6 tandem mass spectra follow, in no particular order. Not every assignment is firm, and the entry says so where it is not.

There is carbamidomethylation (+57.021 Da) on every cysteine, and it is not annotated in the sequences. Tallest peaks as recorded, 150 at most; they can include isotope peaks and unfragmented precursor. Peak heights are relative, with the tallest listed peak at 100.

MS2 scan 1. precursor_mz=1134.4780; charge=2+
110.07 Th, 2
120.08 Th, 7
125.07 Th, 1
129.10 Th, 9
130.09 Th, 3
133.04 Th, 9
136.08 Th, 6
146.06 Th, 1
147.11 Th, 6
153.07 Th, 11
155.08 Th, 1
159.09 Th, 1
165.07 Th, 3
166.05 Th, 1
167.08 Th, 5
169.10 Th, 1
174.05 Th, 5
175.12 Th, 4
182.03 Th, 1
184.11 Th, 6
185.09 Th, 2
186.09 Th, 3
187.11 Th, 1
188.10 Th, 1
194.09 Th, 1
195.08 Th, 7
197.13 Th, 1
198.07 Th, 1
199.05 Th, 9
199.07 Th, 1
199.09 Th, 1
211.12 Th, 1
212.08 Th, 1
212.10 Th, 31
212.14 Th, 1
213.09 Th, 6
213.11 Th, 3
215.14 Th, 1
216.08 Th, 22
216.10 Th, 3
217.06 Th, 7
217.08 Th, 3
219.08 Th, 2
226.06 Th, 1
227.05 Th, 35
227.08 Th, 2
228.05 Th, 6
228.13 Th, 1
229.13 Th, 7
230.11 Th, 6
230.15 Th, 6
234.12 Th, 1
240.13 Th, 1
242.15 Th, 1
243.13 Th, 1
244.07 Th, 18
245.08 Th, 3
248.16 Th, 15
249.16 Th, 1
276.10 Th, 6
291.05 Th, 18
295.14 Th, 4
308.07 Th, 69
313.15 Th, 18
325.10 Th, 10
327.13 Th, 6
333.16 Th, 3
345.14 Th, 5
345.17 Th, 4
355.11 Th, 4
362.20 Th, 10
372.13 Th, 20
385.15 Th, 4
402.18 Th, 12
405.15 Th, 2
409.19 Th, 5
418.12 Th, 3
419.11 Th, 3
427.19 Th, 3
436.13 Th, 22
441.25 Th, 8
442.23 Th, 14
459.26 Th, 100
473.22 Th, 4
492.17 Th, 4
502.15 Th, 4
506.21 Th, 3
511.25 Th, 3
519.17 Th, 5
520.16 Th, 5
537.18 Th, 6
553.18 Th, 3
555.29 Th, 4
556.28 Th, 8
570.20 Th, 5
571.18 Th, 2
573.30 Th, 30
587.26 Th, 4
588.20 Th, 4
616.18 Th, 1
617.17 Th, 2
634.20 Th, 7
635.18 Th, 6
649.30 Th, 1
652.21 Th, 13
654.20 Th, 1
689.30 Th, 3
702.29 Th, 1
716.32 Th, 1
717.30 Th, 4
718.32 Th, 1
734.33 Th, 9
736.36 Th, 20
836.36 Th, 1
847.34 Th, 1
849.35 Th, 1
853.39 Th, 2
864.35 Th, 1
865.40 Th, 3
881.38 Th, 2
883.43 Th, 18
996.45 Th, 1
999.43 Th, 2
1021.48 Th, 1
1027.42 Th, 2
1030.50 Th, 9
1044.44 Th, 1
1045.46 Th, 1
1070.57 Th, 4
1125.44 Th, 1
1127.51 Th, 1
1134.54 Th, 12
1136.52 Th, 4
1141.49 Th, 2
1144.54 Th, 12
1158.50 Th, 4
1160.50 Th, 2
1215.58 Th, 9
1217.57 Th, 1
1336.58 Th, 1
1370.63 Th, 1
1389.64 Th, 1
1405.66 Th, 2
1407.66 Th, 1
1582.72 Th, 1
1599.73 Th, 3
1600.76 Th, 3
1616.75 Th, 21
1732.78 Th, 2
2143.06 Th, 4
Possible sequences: none found

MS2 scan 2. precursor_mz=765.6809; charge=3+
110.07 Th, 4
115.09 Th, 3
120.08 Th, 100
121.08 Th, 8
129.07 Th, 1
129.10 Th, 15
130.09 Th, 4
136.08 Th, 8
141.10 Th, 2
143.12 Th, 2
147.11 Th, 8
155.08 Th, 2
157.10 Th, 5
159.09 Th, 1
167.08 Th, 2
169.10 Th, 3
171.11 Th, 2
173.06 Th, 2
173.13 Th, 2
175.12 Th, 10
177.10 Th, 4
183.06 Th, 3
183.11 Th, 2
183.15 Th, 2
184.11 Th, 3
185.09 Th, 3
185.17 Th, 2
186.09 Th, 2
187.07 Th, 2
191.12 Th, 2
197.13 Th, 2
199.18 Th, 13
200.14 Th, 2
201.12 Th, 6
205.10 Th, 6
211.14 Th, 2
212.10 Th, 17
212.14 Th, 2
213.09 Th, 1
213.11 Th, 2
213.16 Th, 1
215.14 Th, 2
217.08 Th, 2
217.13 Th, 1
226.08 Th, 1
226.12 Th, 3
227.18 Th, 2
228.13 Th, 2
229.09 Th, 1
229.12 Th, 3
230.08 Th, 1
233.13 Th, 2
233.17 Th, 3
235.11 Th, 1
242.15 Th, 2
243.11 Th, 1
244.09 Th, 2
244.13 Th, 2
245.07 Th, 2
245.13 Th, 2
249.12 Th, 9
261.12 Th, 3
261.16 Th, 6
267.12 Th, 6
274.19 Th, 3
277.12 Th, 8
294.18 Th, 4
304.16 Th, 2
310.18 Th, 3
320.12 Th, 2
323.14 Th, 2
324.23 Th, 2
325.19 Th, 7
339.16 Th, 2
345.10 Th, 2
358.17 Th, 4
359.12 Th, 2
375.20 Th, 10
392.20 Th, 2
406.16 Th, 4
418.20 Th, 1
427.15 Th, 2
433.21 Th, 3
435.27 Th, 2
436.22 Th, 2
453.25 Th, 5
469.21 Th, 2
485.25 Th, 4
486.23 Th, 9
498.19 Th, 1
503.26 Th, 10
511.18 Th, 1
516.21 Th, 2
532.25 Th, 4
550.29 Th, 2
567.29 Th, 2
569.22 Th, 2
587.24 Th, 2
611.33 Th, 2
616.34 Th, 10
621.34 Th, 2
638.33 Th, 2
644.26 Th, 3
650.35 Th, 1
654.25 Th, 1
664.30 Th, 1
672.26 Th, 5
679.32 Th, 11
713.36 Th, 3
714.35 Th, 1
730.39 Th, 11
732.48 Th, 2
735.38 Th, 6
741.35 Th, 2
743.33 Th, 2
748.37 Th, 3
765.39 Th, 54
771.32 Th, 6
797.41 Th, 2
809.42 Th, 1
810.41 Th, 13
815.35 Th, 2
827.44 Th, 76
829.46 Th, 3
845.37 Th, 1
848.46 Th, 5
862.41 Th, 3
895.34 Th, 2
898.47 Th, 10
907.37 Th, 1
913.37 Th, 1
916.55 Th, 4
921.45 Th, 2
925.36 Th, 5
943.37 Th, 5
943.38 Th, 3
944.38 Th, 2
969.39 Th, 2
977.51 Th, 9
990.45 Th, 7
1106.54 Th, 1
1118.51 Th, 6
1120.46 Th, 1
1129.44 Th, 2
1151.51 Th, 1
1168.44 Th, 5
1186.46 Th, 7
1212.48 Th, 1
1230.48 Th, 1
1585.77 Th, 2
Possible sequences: unidentified

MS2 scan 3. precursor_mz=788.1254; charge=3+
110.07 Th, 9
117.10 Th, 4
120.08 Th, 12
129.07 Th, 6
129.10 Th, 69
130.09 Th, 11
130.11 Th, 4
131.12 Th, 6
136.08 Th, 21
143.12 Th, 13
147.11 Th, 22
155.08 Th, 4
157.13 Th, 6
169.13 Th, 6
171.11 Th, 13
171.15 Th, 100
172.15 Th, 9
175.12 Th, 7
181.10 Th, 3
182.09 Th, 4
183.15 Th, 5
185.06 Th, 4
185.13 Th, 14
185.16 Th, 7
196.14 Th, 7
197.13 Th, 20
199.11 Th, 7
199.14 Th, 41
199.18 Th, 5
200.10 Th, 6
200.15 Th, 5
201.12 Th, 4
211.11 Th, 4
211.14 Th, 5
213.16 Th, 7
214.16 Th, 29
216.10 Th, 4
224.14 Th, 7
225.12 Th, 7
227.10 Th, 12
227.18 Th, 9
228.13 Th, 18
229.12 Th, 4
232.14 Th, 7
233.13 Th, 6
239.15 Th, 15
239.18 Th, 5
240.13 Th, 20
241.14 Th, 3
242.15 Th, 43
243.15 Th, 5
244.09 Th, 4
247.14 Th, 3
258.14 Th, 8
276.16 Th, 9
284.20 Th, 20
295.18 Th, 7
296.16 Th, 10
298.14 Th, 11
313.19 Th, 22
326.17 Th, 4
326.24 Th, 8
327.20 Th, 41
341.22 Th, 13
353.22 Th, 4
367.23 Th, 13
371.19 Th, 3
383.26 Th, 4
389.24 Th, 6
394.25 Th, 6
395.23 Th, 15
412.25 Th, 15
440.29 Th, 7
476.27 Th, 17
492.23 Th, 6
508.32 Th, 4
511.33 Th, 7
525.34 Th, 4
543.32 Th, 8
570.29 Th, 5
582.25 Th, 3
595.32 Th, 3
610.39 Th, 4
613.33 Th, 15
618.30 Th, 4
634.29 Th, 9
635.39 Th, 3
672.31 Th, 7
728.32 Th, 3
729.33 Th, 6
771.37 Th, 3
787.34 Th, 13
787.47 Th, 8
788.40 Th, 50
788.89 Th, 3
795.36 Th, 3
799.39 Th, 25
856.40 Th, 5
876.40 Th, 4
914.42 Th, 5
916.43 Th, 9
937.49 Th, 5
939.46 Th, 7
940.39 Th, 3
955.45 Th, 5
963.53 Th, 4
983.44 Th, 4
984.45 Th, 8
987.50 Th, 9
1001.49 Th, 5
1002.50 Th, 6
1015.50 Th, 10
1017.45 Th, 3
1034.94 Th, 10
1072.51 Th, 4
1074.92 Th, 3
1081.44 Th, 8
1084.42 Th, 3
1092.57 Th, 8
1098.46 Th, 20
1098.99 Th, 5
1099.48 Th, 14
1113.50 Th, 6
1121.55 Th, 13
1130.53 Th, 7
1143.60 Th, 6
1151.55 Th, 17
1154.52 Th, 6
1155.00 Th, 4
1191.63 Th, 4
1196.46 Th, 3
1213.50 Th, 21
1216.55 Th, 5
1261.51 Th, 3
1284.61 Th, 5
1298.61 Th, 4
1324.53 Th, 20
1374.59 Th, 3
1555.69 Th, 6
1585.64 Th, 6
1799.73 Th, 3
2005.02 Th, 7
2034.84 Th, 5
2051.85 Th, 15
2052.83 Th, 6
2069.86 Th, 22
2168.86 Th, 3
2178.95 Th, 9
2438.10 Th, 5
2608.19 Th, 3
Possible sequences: unassigned

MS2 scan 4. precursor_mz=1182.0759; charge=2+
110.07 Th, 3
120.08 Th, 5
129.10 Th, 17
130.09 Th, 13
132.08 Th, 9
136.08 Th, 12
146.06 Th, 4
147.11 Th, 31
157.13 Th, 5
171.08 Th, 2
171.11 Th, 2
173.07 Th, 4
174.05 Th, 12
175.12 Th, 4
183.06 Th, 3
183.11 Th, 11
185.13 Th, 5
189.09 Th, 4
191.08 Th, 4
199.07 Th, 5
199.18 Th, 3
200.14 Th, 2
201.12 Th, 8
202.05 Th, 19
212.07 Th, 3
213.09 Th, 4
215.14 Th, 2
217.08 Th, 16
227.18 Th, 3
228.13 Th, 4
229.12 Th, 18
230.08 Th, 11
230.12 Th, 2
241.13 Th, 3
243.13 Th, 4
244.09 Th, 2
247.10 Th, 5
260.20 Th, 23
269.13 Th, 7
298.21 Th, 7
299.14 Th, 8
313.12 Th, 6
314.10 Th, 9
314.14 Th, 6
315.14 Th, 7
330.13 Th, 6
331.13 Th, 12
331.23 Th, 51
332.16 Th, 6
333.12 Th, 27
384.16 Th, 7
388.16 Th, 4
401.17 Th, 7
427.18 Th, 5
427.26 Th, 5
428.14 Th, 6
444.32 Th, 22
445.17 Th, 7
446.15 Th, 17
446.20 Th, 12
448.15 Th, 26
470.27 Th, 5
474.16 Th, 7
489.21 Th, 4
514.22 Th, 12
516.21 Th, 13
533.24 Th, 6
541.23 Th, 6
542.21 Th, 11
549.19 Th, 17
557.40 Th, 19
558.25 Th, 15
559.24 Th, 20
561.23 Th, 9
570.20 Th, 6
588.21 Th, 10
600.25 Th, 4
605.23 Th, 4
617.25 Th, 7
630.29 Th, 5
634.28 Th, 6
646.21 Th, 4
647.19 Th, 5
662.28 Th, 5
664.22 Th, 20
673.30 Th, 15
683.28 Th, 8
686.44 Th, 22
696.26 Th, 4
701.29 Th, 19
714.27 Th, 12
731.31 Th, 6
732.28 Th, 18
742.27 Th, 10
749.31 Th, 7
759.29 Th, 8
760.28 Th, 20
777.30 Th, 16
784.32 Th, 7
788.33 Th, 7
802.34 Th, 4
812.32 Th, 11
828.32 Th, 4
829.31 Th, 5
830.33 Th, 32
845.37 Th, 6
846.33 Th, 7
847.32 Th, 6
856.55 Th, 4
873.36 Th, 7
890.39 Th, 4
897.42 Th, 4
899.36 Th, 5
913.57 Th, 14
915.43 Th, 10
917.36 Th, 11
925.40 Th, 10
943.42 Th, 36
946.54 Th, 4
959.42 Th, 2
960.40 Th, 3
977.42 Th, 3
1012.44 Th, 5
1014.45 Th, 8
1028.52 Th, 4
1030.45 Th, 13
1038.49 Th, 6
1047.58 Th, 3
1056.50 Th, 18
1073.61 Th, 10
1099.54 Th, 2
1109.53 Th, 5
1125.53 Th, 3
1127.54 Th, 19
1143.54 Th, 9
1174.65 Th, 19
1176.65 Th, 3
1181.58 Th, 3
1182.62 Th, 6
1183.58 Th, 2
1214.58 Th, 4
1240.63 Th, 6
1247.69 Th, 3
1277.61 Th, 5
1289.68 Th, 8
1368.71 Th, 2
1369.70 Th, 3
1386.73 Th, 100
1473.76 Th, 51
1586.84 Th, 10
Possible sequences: unknown

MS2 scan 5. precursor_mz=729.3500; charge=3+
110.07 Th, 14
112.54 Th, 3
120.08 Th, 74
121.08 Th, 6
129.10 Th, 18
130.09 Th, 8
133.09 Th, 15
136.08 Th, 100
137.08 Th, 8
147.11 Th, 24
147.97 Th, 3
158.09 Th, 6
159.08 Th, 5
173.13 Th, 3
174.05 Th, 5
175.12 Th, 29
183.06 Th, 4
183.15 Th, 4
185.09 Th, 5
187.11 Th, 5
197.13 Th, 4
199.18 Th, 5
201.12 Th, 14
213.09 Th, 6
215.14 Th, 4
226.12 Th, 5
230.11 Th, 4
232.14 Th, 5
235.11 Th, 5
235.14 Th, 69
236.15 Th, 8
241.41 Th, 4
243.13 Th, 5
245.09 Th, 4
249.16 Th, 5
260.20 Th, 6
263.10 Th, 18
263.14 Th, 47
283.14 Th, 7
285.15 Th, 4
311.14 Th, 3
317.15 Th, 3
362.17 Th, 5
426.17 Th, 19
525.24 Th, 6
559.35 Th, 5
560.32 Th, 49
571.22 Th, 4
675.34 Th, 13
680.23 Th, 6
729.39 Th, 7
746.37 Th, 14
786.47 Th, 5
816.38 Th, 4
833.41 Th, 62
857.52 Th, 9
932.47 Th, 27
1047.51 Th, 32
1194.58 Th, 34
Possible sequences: no confident match

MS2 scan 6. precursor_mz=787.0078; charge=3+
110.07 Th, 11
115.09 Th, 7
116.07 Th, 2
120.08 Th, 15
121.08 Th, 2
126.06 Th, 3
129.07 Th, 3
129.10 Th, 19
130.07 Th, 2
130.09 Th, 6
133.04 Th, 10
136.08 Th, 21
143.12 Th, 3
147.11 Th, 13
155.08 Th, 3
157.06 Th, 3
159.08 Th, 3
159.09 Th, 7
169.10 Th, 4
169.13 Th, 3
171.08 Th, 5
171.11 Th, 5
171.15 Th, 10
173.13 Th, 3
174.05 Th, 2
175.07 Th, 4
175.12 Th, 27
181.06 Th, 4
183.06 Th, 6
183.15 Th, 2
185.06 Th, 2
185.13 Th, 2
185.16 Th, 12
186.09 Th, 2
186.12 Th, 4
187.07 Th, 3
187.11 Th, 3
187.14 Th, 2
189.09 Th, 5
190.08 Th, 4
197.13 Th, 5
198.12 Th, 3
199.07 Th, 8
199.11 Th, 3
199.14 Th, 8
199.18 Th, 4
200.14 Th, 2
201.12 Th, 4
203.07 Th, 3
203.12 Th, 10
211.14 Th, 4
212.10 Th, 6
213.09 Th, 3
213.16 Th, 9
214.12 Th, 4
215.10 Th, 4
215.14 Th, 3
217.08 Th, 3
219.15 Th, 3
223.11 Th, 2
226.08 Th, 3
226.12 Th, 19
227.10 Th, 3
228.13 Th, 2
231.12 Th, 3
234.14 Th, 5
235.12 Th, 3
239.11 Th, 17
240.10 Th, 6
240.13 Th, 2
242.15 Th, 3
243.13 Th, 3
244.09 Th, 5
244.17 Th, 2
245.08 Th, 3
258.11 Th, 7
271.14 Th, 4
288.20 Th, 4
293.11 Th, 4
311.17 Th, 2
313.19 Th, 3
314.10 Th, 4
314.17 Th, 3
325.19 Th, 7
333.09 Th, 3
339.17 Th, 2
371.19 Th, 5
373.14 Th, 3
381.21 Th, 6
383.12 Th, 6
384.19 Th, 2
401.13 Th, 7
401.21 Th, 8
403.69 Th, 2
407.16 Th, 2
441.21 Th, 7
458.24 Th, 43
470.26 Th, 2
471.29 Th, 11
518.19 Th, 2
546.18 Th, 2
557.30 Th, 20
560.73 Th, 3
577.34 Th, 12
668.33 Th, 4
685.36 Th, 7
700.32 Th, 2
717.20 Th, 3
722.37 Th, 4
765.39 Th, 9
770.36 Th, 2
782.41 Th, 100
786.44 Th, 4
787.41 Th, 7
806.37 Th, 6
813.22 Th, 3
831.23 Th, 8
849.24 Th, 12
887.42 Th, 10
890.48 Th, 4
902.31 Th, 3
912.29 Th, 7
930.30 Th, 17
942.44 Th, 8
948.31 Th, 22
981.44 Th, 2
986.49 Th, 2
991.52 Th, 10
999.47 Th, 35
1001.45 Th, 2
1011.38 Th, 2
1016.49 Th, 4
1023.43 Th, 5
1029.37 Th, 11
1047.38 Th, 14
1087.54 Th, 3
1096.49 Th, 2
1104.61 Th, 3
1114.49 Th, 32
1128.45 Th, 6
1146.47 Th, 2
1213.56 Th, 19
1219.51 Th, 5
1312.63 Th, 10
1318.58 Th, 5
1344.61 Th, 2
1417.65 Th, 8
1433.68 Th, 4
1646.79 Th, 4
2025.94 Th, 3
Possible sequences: no reliable match

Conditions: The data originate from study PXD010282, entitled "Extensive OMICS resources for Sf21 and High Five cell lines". The study's record names Spodoptera frugiperda and Trichoplusia ni. Enzyme used for proteolysis: trypsin. Charge deconvolution was applied to those fragments whose charge was readable.